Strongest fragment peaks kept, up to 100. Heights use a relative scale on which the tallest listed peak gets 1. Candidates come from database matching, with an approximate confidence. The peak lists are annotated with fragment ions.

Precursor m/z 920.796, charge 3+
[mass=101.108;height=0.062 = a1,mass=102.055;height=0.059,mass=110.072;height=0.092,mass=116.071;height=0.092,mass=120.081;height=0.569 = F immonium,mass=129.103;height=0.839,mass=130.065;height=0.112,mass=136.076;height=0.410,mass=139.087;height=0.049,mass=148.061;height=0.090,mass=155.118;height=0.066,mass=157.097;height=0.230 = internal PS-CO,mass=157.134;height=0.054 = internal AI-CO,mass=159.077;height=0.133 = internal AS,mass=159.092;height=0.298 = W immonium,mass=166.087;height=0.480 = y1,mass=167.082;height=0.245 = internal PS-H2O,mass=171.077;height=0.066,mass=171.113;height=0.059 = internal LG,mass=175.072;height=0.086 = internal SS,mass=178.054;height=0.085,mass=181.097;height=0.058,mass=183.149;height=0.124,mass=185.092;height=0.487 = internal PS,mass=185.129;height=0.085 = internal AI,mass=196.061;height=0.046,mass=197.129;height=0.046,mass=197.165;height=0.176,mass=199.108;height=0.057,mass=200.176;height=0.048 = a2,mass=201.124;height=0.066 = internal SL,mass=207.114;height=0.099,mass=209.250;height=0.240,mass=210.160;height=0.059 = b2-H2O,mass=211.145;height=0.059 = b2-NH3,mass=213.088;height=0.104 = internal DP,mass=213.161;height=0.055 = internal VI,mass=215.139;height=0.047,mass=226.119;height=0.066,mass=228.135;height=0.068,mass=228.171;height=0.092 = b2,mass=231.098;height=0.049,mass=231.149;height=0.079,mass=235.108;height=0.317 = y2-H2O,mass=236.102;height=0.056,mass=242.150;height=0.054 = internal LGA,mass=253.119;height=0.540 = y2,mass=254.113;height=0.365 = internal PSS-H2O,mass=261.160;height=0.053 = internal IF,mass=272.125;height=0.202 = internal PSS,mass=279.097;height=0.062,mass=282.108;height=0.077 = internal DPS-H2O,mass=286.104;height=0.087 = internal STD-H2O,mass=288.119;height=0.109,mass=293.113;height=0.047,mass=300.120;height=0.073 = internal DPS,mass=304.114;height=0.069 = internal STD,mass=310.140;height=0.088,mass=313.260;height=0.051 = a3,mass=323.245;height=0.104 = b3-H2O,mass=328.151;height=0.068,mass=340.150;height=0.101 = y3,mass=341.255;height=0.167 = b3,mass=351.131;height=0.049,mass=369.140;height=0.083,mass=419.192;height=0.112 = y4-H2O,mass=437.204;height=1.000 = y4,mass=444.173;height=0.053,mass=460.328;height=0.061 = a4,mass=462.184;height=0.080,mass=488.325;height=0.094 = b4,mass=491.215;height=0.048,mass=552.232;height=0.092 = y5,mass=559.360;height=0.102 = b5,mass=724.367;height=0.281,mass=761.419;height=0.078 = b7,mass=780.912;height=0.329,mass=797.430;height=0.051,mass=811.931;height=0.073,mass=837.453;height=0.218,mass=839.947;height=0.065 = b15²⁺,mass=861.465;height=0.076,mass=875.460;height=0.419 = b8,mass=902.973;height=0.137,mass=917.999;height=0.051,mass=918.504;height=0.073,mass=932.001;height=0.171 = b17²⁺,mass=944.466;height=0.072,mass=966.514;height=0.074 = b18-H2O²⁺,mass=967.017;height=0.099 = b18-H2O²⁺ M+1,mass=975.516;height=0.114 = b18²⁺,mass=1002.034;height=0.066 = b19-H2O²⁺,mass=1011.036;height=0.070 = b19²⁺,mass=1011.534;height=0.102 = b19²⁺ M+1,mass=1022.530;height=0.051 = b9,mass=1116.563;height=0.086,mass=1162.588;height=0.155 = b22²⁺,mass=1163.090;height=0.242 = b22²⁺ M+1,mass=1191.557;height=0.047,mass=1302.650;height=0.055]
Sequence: KVIFASDNFWGRSLGAISASTDPSSF (prob. 0.99)
Elemental formula: C125H186N32O39; Monoisotopic mass: 2759.3555 Da; Intensity explained: 62%; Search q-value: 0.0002; Order not shown by the fragments: K1-V2, S6-D7, W10-G15, A16-I17, S20-T21

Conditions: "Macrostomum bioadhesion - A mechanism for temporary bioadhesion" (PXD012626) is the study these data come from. Organism: Macrostomum lignano. Experimental condition: strain: DV1; material: tail tissue; extract: deglycosylated. Protein cleavage by Lys-N. Note that the data were acquired on Q Exactive with HCD fragmentation.